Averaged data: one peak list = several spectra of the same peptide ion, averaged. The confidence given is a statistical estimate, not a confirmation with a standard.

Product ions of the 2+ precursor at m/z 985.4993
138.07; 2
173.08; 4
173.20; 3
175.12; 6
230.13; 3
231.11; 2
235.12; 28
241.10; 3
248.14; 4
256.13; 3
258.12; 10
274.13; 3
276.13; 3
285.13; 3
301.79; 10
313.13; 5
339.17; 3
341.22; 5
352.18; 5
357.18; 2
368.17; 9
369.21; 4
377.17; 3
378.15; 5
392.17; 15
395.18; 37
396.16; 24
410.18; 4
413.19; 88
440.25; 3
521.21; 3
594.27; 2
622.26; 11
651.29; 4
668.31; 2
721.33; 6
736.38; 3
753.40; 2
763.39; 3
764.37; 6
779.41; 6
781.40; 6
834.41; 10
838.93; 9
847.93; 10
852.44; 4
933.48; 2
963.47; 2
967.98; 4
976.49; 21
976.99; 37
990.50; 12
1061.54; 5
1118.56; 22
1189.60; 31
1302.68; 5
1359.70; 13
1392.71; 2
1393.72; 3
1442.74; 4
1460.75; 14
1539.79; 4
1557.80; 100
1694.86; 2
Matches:
#1 QFHPTGIAGAGVLVTEGC(cam)R: near certain, 99%
Modified residues: carbamidomethylation on C18; Monoisotopic mass: 1968.9840 Da; Explained intensity: 89%; Bonds covered: 16 of 18; Protein: Succinate dehydrogenase flavoprotein subunit (sdhA, P0AC41); Protein positions: 240-258; Taxon: Escherichia coli; Stretches of unproven order: Q1-F2, G17-C18
Fragment matches:
y1: 175.12
HP internal: 235.12
a2: 248.14
PTG internal: 256.13
b2-H2O: 258.12
b2: 276.13
FH internal: 285.13
AGVL internal: 341.22
PTGI internal: 369.21
y3: 392.17
b3-H2O: 395.18
b3-NH3: 396.16
b3: 413.19
PTGIA internal: 440.25
y4: 521.21
b5-NH3: 594.27
y5: 622.26
b6-NH3: 651.29
b6: 668.31
y6: 721.33
a7: 753.40
b7-H2O: 763.39
b7-NH3: 764.37
y16^2: 779.41
b7: 781.40
y7: 834.41
y17-H2O^2: 838.93
y17^2: 847.93
b8: 852.44
y8: 933.48
b10-NH3: 963.47
p-H2O^2: 976.49
p-NH3^2: 976.99
y9: 990.50
y10: 1061.54
y11: 1118.56
y12: 1189.60
y13: 1302.68
y14: 1359.70
y15-H2O: 1442.74
y15: 1460.75
y16-H2O: 1539.79
y16: 1557.80
y17: 1694.86

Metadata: Source species: Escherichia coli. Tandem mass spectra were obtained by HCD.